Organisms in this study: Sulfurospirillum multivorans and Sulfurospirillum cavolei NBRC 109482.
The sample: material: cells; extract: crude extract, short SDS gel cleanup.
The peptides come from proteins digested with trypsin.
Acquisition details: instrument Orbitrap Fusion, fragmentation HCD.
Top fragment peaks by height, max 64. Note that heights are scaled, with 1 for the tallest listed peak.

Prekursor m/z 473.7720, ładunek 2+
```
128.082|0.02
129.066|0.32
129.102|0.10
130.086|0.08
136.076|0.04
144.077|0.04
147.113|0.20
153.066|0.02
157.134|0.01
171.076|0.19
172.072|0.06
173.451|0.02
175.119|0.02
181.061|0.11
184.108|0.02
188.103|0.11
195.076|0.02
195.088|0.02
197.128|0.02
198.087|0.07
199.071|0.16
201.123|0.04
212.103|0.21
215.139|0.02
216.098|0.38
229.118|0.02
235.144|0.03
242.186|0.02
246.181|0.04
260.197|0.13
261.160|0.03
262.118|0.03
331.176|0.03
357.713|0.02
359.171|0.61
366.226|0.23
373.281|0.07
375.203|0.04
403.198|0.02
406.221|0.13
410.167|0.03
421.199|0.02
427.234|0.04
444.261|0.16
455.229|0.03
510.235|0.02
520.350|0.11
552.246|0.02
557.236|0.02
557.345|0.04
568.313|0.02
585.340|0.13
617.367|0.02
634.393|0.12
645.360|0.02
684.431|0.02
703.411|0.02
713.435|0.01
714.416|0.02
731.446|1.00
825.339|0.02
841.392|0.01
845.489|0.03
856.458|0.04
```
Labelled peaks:
- 129.102: y1-H2O
- 130.086: y1-NH3
- 147.113: y1
- 184.108: int(NP-CO)
- 188.103: a2
- 198.087: b2-H2O
- 199.071: b2-NH3
- 212.103: int(NP)
- 216.098: b2
- 242.186: y2-H2O
- 260.197: y2
- 261.160: int(FI)
- 262.118: int(NF)
- 357.713: y6-NH3++
- 359.171: int(PNF)
- 366.226: y6++
- 373.281: y3
- 375.203: int(NFI)
- 410.167: b4-NH3
- 520.350: y4
- 557.236: b5-NH3
- 585.340: int(PNFII)
- 617.367: y5-NH3
- 634.393: y5
- 714.416: y6-NH3
- 731.446: y6
- 845.489: y7
Sequence: TNPNFIIK [confident, 99%]
Precursor mass error: +1.1 ppm
Matched intensity: 70%
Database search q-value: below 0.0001
Source protein: Large ribosomal subunit protein uL10 (rplJ, A0AA86AJS8)
Location: 97-104
Organism: Sulfurospirillum multivorans
Precursor neutral mass: 945.529 Da
Stretches of unproven order: none